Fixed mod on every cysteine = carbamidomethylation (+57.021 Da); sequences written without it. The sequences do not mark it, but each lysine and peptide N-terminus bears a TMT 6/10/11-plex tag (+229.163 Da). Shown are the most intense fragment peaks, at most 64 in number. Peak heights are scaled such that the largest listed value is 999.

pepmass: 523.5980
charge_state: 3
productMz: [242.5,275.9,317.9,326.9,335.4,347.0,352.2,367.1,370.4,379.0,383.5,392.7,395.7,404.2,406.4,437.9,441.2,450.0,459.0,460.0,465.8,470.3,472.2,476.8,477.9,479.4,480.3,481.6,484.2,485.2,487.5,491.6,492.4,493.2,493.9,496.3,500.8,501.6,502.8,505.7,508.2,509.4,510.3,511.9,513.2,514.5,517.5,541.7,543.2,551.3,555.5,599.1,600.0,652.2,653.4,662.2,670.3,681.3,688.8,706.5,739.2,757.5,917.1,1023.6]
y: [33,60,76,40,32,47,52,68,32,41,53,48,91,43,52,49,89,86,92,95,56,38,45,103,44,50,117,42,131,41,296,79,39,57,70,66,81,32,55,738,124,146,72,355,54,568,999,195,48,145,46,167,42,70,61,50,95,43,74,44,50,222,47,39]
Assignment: HLATCSADHTAR - 99%
PTMs: only the fixed ones
Explained intensity: 33%
Backbone bonds with an ion: 7 of 11
Protein's organism: Saccharomyces cerevisiae
Order not fixed by the main ion series: C5-S6, H9-R12
Assignments: 367.1 b1, 441.2 b6-H2O^2, 459.0 y8^2, 476.8 b7-H2O^2, 480.3 b2, 484.2 y4, 485.2 y4+i, 500.8 y9-H2O^2, 509.4 y9^2, 517.5 prec-H2O^3, 551.3 b3, 599.1 y5, 600.0 y5+i, 670.3 y6

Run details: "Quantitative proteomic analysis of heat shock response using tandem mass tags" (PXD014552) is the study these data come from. The sample comes from Saccharomyces cerevisiae. Sample conditions: run type: fraction series; method: TMT 2-plex, multinotch SPS-MS3, Orbitrap Fusion; fraction: fraction 14. Low-resolution MS/MS; allow 0.5 m/z on fragment masses.